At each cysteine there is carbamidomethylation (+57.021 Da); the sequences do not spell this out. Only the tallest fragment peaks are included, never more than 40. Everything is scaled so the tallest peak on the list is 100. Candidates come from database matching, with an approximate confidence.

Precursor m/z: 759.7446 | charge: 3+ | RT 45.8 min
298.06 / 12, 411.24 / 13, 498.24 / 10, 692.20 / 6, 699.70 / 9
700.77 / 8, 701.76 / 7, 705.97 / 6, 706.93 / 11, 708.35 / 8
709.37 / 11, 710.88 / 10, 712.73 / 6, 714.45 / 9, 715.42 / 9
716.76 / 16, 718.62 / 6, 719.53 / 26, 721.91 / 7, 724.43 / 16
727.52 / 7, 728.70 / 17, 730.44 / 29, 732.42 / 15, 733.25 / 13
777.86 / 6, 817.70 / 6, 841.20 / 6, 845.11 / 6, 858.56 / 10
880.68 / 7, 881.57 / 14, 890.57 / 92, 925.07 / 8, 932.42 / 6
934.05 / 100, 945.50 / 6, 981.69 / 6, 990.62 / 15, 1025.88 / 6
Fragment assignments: 730.44 -> y7, 858.56 -> y8 +Q, 777.86 -> y14++, 890.57 -> y16++ +PQ, 934.05 -> y17++ +S, 990.62 -> y18++ +L, 716.76 -> y20+++ +PA, 298.06 -> b3 +[Formyl]-TPA, 411.24 -> b4 +L, 498.24 -> b5 +S, 881.57 -> y16-H2O++, 925.07 -> y17-H2O++, 981.69 -> y18-H2O++, 710.88 -> b13++ or y20-H2O+++
Match: [Formyl]-TPALSPQRPLTTQQPQSGTLK
Confidence: 0.40
Competing matches: none in contention

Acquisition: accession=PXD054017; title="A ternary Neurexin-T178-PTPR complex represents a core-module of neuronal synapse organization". Species in the dataset: Mus musculus and Rattus norvegicus. Conditions of this sample: material: brain membrane fraction; treatment: affinity purification with anti-RTN4R; method: Orbitrap Elite, CID top10. Proteins were cut into peptides with trypsin. Fragment tolerance: 0.5 m/z.